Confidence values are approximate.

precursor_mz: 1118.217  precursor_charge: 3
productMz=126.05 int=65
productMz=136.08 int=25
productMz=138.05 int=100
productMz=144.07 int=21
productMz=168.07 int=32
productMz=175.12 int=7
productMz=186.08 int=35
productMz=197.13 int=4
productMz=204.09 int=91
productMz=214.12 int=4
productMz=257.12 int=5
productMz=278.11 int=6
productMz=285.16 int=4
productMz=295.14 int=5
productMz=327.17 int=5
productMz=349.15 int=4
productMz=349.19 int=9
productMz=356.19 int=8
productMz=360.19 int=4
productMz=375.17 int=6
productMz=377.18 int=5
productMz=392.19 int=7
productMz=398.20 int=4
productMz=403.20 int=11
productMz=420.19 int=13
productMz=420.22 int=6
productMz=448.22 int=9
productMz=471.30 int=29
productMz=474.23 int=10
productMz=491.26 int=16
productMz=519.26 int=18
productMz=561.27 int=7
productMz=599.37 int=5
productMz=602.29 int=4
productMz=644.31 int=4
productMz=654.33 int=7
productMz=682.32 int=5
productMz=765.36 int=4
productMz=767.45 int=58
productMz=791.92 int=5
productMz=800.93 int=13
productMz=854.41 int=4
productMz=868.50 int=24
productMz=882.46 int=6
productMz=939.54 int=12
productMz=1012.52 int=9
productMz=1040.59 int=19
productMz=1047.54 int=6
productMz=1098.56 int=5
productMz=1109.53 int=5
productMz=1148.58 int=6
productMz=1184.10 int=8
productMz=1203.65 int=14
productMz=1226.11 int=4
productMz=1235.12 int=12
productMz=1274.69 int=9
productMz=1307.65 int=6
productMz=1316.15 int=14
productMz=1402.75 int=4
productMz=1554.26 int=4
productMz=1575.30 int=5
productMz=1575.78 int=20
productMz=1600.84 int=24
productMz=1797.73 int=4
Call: AAYGGVYTATTAATSYPTQAYTATPAQPAKR and O-linked sugar of composition HexNAc1 (+203.079 Da), position not fixed by the fragments - very likely
Precursor neutral mass: 3351.629 Da
Peak assignments: 138.05 ox HexNAc fragment, 204.09 ox HexNAc, 767.45 y7, 186.08 ox HexNAc-H2O, 168.07 ox HexNAc-2H2O, 471.30 y4, 136.08 immonium Y, 1600.84 y15, 868.50 y8, 144.07 ox HexNAc fragment, 1040.59 y10, 519.26 b6, 491.26 a6, 1203.65 y11, 1316.15 y25++, 800.93 y15++, 420.19 b5, 939.54 y9, 1274.69 y12, 1184.10 y23++, 175.12 y1, 392.19 a5, 561.27 internal-PTQAY, 654.33 a7, 278.11 internal-YGG, 1047.54 y20++, 882.46 y16++, 1307.65 y25-NH3++, 1148.58 y22++, 1575.30 Y0++, 327.17 internal-PTQ, 1109.53 b12-H2O, 599.37 y5, 682.32 b7, 791.92 y15-H2O++, 377.18 internal-YGGV, 765.36 b8-H2O, 398.20 internal-PTQA, 854.41 b9, 1226.11 y24-NH3++, 349.15 internal-AYGG, 214.12 internal-GGV, 1402.75 y13

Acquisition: The peptides result from digestion with trypsin. Which instrument? Orbitrap Fusion.